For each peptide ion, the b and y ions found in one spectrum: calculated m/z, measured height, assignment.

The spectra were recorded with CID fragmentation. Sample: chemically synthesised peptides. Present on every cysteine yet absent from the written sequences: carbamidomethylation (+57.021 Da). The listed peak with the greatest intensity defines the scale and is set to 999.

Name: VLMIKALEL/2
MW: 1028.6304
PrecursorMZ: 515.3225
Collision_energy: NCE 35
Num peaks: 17
213.160 310 b2
261.145 60 y2
344.200 100 b3
374.229 10 y3
409.246 150 y7++
445.266 30 y4
449.775 80 b8++
457.284 90 b4
465.788 30 y8++
573.361 170 y5
585.379 20 b5
656.416 20 b6
686.445 300 y6
769.500 230 b7
817.485 999 y7
898.543 270 b8
930.569 30 y8

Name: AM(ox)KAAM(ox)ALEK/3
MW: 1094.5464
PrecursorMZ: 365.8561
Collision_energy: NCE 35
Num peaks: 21
147.113 102 y1
219.080 77 b2
230.642 77 y4++
245.128 26 b5++
276.155 51 y2
304.160 102 y5++
318.646 128 b6++
339.678 51 y6++
347.175 77 b3
354.164 359 b7++
389.239 128 y3
410.706 102 b8++
418.212 77 b4
439.244 768 y8++
460.277 410 y4
475.228 179 b9++
489.249 51 b5
512.762 999 y9++
607.312 51 y5
707.321 26 b7
749.386 51 y7

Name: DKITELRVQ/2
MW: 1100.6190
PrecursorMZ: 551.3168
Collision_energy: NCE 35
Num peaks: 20
229.634 20 b4++
244.129 150 b2
246.145 30 y2
258.169 20 y4++
357.213 230 b3
373.214 20 y6++
402.246 100 y3
428.748 20 b7++
429.756 80 y7++
458.261 120 b4
478.282 90 b8++
493.803 480 y8++
515.330 350 y4
587.304 100 b5
644.373 190 y5
700.388 60 b6
745.420 999 y6
856.489 70 b7
858.504 529 y7
955.557 90 b8

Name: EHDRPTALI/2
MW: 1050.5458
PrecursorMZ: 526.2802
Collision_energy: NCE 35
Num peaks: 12
245.186 100 y2
267.109 40 b2
382.136 30 b3
404.191 100 b7++
460.733 999 b8++
461.759 90 y8++
514.324 60 y5
538.237 30 b4
670.425 60 y6
785.452 130 y7
807.374 80 b7
920.458 60 b8

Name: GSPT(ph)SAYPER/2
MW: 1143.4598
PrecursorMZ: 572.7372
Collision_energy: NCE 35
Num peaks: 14
175.119 30 y1
304.162 10 y2
401.214 589 y3
452.184 100 y7++
500.710 749 y8++
510.160 30 b5
544.226 280 y9++
564.278 999 y4
581.197 30 b6
635.315 80 y5
722.347 40 y6
744.260 160 b7
903.361 20 y7
970.355 20 b9

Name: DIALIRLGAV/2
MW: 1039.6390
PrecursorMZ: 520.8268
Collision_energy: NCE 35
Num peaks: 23
189.123 130 y2
229.118 320 b2
246.145 30 y3
258.169 20 y5++
300.155 480 b3
341.716 20 b6++
359.229 250 y4
371.253 30 y7++
398.258 30 b7++
406.771 270 y8++
413.239 709 b4
426.769 60 b8++
462.287 729 b9++
463.313 380 y9++
515.330 390 y5
526.324 20 b5
628.414 999 y6
682.425 340 b6
741.498 490 y7
795.509 130 b7
812.535 969 y8
852.530 370 b8
923.567 260 b9

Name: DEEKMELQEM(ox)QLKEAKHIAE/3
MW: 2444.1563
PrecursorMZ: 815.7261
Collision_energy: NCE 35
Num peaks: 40
245.077 53 b2
251.611 53 b4++
332.182 26 y3
374.119 131 b3
381.652 53 b6++
399.211 26 y7++
463.259 26 y8++
469.241 315 y4
502.214 79 b4
519.801 53 y9++
583.830 26 y10++
597.336 158 y5
633.255 158 b5
640.263 131 b10++
657.348 158 y11++
668.373 263 y6
704.292 53 b11++
721.869 500 y12++
760.834 394 b12++
762.297 237 b6
785.898 263 y13++
797.415 657 y7
842.440 158 y14++
875.382 184 b7
889.403 158 b14++
906.962 500 y15++
924.921 53 b15++
925.510 237 y8
972.482 999 y16++
988.969 447 b16++
1003.440 79 b8
1036.529 158 y17++
1038.594 79 y9
1057.498 53 b17++
1101.051 210 y18++
1114.040 210 b18++
1132.483 105 b9
1149.559 105 b19++
1166.653 26 y10
1520.661 53 b12

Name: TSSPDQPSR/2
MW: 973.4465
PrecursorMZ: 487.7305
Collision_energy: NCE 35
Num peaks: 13
175.119 43 y1
189.087 152 b2
276.119 109 b3
350.175 369 y6++
359.204 434 y3
373.172 43 b4
393.691 999 y7++
437.207 43 y8++
488.199 43 b5
602.289 43 y5
616.257 65 b6
699.342 869 y6
786.374 586 y7

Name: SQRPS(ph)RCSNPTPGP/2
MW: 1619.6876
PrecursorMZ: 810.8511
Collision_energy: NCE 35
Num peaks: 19
270.145 90 y3
372.199 10 b3
468.245 70 y5
576.729 40 y10++
577.232 10 b9++
582.288 40 y6
625.758 20 b10++
669.320 70 y7
676.282 80 b11++
724.809 30 b12++
753.319 430 b13++
767.335 999 y13++
792.351 669 b6
952.382 30 b7
985.452 30 y9
1153.457 80 b9
1249.503 40 y11
1250.510 30 b10
1351.557 20 b11